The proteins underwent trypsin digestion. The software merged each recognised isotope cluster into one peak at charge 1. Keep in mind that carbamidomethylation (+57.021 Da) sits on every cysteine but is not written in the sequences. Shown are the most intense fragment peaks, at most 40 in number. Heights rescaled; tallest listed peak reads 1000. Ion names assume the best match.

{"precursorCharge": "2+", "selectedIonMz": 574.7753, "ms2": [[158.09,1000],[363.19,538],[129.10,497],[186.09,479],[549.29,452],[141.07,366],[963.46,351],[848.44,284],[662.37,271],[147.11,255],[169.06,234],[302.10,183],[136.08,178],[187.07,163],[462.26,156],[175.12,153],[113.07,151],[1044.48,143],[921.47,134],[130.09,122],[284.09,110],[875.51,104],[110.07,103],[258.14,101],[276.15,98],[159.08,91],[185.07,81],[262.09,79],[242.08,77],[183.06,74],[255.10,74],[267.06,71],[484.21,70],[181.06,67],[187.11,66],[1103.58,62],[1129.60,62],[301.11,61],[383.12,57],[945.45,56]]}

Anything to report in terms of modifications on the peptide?
No, there is none to report.

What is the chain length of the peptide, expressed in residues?
The peptide is 11 residues long.

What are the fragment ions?
147.11 = y1 +K; 276.15 = y2 +E; 363.19 = y3 +S; 462.26 = y4 +V; 549.29 = y5 +S; 662.37 = y6 +I; 848.44 = y8 +GE; 963.46 = y9 +D; 186.09 = b2 +NA; 301.11 = b3 +D; 129.10 = y1-H2O; 130.09 = y1-NH3; 258.14 = y2-H2O; 945.45 = y9-H2O; 169.06 = b2-NH3; 284.09 = b3-NH3; 158.09 = a2; 159.08 = int. AD-CO; 187.07 = int. AD; 187.11 = int. SV; 302.10 = int. DGE

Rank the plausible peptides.
NADGEISVSEK (99%)